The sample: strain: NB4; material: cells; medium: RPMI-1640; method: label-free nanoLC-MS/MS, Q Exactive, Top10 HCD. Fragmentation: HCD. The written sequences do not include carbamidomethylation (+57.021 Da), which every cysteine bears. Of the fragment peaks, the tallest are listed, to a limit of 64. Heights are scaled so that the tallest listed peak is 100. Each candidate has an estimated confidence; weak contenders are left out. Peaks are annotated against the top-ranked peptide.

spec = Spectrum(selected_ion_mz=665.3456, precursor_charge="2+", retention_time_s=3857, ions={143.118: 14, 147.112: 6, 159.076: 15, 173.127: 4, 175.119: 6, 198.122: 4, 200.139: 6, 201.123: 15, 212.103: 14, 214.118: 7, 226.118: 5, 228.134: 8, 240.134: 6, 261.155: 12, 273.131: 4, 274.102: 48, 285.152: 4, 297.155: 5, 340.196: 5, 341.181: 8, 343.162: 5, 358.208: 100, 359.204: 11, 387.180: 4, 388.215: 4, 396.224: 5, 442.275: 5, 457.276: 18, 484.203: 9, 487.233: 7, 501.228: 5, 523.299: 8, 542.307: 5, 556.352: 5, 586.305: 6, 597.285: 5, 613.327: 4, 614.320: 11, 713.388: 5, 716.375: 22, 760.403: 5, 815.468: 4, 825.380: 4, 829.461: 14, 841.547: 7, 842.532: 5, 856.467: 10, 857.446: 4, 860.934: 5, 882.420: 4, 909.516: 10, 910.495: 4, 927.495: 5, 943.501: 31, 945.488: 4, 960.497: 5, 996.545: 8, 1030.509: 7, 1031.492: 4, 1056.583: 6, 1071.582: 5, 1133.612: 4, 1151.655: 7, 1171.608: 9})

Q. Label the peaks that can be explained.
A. 358.208 -> y3; 274.102 -> b3; 943.501 -> y8; 716.375 -> y6; 457.276 -> y4; 159.076 -> b2; 829.461 -> y7; 212.103 -> int. PN; 261.155 -> y2; 614.320 -> b6; 1171.608 -> y10; 484.203 -> b5-17; 341.181 -> y3-17; 228.134 -> int. IN; 487.233 -> int. NLCV; 1056.583 -> y9; 147.112 -> y1; 586.305 -> y10^2; 200.139 -> int. IN-28; 501.228 -> b5; 343.162 -> int. DIN; 340.196 -> y3-18; 597.285 -> b6-17; 556.352 -> y5

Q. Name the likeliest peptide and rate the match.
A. SADINLCVVPNK (99%)

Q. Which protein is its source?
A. Alpha- and gamma-adaptin-binding protein p34 (AAGAB, Q6PD74), residues 55 to 66.

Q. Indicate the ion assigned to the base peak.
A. That's y3 at m/z 358.208, in other words the last 3 residues (PNK), charge 1+.